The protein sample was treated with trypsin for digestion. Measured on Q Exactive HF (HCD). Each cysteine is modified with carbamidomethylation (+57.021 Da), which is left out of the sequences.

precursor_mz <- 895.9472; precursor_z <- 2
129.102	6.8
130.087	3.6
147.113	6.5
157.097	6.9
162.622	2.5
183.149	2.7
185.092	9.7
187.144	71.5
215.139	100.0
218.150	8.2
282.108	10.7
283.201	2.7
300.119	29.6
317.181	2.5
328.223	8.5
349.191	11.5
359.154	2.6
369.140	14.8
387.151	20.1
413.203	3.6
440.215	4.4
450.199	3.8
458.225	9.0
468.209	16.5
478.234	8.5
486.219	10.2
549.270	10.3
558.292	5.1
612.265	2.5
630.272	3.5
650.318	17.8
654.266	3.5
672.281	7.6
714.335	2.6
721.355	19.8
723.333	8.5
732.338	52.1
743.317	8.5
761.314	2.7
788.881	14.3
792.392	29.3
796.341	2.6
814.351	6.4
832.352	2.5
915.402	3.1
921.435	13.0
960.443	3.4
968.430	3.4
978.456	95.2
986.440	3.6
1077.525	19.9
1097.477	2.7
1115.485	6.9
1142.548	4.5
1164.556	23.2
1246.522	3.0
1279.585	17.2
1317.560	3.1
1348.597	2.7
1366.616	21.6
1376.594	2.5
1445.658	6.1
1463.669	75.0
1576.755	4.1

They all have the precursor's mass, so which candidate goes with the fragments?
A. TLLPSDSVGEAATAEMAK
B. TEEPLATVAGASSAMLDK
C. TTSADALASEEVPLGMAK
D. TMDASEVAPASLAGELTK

Candidate A, TLLPSDSVGEAATAEMAK.

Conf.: confident
Peak labels: 129.10 y1-H2O | 130.09 y1-NH3 | 147.11 y1 | 157.10 internal-VG | 185.09 internal-PS | 187.14 a2 | 215.14 b2 | 218.15 y2 | 282.11 internal-PSD-H2O | 300.12 internal-PSD | 328.22 b3 | 349.19 y3 | 359.15 internal-DSVG | 387.15 internal-PSDS | 413.20 internal-LPSD | 478.23 y4 | 486.22 internal-PSDSV | 549.27 y5 | 650.32 y6 | 721.36 y7 | 723.33 y15-H2O²⁺ | 732.34 y15²⁺ | 788.88 y16²⁺ | 792.39 y8 | 921.44 y9 | 960.44 y10-H2O | 978.46 y10 | 1077.53 y11 | 1164.56 y12 | 1279.59 y13 | 1348.60 y14-H2O | 1366.62 y14 | 1445.66 y15-H2O | 1463.67 y15 | 1576.76 y16